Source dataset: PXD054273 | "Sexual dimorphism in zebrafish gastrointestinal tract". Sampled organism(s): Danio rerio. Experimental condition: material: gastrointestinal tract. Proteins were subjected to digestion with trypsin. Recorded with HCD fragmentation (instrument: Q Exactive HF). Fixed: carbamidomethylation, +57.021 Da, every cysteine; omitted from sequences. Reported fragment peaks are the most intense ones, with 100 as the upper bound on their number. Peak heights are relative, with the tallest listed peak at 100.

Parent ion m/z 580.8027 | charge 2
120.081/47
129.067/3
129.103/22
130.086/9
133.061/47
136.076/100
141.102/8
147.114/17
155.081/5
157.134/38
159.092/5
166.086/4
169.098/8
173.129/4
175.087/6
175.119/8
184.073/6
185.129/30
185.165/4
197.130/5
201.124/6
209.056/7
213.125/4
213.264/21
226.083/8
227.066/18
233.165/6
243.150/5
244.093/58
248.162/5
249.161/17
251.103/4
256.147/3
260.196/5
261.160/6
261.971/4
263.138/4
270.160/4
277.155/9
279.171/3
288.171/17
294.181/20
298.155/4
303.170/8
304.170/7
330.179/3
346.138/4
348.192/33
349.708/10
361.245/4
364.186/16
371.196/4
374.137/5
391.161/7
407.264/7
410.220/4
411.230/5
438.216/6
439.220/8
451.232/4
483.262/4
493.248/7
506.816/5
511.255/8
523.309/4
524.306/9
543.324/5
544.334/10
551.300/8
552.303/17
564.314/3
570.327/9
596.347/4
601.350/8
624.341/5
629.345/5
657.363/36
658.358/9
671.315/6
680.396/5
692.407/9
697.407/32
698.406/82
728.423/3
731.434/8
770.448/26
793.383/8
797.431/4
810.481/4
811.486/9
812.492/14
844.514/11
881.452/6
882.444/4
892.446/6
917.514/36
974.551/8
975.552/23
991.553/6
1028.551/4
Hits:
- DQFISYLFK [confident]
PTMs: none
Chemical formula: C57H81N11O15
Monoisotopic mass: 1159.5914 Da
Precursor mass error: -0.4 ppm
Explained intensity: 41%
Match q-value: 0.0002
From protein: Protein pelota homolog (pelo, Q7ZWC4)
Residues: 215-223
Neutral mass: 1159.591 Da
Ion assignments: 136.076: immonium Y | 244.093: b2 | 120.081: immonium F | 917.514: y7 | 657.363: y5 | 348.192: FIS internal | 770.448: y6 | 129.103: y1-H2O | 294.181: y2 | 227.066: b2-NH3 | 147.114: y1 | 364.186: ISY internal | 277.155: y2-NH3 | 570.327: y4 | 130.086: y1-NH3 | 511.255: FISY internal | 226.083: b2-H2O | 391.161: b3 | 407.264: y3 | 374.137: b3-NH3 | 1028.551: y8-NH3 | 330.179: FIS-H2O internal